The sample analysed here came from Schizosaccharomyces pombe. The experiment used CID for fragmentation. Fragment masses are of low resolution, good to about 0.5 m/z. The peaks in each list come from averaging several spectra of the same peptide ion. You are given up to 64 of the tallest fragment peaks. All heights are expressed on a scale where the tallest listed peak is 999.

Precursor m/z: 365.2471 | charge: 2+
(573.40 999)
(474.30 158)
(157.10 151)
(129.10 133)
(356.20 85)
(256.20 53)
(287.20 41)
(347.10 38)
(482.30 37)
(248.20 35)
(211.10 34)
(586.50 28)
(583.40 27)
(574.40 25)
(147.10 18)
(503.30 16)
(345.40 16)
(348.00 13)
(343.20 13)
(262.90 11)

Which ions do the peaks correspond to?
| m/z | ion |
|---|---|
| 147.10 | y1 +K |
| 248.20 | y2 +T |
| 474.30 | y4 +LI |
| 573.40 | y5 +V |
| 287.20 | y5²⁺ |
| 157.10 | b2 +GV |
| 256.20 | b3 +V |
| 482.30 | b5 +LI |
| 583.40 | b6 +T |
| 129.10 | a2 or y1-H2O |
| 356.20 | parent-H2O²⁺ |
| 574.40 | y5 13C |

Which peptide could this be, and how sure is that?
GVVLITK, probability 0.95

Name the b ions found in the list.
b2, b3, b5 and b6.